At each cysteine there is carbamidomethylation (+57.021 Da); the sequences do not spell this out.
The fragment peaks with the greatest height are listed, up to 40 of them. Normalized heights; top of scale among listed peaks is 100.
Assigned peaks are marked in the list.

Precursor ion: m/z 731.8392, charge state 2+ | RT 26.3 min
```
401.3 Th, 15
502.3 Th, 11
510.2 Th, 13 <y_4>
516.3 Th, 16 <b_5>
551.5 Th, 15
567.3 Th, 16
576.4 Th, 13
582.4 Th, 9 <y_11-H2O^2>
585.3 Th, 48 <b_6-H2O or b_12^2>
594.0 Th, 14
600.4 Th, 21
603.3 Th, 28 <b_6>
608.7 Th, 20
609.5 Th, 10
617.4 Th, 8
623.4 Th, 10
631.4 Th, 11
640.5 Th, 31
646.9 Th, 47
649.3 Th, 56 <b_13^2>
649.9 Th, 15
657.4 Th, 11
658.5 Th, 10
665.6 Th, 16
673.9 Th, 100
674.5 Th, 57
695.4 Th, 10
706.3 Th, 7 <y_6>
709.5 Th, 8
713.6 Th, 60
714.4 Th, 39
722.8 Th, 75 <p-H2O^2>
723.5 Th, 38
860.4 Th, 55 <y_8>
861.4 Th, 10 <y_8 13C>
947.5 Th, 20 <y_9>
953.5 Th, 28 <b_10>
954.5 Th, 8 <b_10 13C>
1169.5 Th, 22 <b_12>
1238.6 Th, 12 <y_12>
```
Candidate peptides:
  HSGPHSPGPVTDQF (99%)
Modifications: none | Error: +0.1 ppm | Matched intensity: 40% | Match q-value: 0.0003 | Organism: Homo sapiens | Measured neutral mass: 1461.664 Da | Termini: one end was not made by the enzyme | Residues the ladder does not order: H1-S2, G3-H5, P7-G8, P9-V10, T11-D12

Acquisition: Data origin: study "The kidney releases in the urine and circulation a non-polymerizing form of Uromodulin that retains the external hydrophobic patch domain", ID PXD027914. The material is from Homo sapiens. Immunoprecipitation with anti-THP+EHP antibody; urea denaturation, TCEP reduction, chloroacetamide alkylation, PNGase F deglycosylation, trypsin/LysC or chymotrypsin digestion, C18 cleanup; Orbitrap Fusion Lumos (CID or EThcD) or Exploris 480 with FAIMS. The sample: method: Orbitrap Fusion Lumos, chymotrypsin digest, CID. Proteolytic enzyme: chymotrypsin. Frag. method: CID. The fragment scans are low resolution (about ±0.5 m/z).